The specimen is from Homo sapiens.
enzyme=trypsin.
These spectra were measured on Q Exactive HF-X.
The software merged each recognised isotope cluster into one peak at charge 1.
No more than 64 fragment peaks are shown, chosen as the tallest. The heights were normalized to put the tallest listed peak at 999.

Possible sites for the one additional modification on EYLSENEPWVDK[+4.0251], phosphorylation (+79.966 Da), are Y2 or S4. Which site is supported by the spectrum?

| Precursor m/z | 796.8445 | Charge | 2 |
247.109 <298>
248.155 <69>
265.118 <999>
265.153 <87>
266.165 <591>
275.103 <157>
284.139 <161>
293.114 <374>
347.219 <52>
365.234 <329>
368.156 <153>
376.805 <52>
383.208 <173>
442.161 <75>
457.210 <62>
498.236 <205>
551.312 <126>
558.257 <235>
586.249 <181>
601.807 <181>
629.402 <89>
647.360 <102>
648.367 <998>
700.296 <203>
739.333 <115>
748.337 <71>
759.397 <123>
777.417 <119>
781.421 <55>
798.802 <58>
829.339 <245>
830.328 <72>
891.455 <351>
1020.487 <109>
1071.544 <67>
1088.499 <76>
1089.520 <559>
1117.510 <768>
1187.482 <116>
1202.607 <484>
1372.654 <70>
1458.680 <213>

Placement on S4 fits b2 at 293.114 and y9 at 1187.482; placement on Y2 does not. The site is S4, and the peptide is written EYLS[+79.9663]ENEPWVDK[+4.0251].

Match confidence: 99%
Ion assignments:
266.17: y2
365.23: y3
551.31: y4
648.37: y5
777.42: y6
891.46: y7
1020.49: y8
1187.48: y9
293.11: b2
248.16: y2-H2O
347.22: y3-H2O
759.40: y6-H2O
1089.52: y9-H3PO4
1202.61: y10-H3PO4
601.81: y10-H3PO4^2
275.10: b2-H2O
265.12: a2
284.14: PW internal
383.21: PWV internal
498.24: PWVD internal